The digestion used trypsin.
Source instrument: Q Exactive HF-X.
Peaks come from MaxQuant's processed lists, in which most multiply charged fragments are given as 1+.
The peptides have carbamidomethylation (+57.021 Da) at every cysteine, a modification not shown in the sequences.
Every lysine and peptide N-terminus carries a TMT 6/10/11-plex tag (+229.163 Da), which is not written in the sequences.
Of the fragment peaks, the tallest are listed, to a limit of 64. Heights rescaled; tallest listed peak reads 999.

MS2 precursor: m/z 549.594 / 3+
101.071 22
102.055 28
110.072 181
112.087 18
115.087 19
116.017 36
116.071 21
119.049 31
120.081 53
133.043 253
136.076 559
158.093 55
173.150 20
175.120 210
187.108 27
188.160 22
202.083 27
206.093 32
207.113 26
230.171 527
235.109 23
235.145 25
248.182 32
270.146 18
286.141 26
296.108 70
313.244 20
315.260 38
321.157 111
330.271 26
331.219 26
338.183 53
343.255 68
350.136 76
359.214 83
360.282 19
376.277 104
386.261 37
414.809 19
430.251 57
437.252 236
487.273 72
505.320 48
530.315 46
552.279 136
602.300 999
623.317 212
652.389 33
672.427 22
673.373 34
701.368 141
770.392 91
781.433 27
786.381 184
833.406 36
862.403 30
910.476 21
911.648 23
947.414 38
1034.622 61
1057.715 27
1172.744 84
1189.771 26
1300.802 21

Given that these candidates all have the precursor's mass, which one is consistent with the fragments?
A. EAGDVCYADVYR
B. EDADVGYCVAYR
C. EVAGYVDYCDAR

Answer: A

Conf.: 0.99
Labelled peaks:
175.120 y1
338.183 y2
437.252 y3
552.279 y4
623.317 y5
786.381 y6
359.214 b1
430.251 b2
487.273 b3
602.300 b4
701.368 b5
158.093 y1-NH3
321.157 y2-NH3
331.219 a1
673.373 a5
207.113 internal-YA-CO
235.109 internal-YA
286.141 internal-ADV
350.136 internal-YAD
102.055 E immonium
112.087 R-NH3 immonium
133.043 C(cam) immonium
136.076 Y immonium
230.171 whole tag